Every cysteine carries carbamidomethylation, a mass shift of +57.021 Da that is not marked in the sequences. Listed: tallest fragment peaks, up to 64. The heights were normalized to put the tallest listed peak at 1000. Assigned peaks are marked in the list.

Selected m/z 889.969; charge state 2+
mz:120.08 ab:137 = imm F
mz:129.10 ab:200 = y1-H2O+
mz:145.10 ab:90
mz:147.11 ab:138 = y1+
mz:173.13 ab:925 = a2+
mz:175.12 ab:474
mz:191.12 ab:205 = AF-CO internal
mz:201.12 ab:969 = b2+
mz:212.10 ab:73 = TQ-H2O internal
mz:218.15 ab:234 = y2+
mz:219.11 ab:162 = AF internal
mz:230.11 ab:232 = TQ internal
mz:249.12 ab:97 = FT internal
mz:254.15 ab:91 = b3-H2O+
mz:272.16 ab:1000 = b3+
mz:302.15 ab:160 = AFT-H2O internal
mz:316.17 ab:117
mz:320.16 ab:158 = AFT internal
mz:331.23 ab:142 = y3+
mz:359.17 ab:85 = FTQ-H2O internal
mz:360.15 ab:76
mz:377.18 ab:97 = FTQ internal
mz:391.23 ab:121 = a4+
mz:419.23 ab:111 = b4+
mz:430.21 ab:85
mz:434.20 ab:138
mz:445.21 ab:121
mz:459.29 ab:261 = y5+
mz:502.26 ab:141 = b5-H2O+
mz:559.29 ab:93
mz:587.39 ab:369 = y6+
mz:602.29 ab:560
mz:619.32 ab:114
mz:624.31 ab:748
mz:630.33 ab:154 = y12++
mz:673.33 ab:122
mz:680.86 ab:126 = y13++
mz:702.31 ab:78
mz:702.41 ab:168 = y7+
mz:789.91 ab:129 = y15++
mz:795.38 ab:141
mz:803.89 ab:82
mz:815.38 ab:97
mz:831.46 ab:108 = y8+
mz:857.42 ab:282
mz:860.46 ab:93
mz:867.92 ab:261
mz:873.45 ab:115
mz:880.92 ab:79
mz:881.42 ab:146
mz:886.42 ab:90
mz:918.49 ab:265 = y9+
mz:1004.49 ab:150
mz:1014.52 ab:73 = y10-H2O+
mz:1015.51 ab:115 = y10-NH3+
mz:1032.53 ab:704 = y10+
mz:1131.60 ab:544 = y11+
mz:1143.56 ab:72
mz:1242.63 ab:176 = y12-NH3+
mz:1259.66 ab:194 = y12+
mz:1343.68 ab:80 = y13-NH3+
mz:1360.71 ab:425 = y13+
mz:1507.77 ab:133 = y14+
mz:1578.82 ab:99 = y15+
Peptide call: TVAFTQVNSEDKGALAK (0.99)
Calculated monoisotopic mass: 1777.9210 Da | Share of listed intensity explained: 68% | Cleavages seen: 14 of 16 | Protein: Large ribosomal subunit protein eL8 (RPL7A, P62424) | Location: 201-217 | Protein's organism: Homo sapiens | Residues whose order the peaks leave open: T1-V2, G13-A14

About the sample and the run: Biological source: Homo sapiens. For these spectra the fragmentation method was HCD.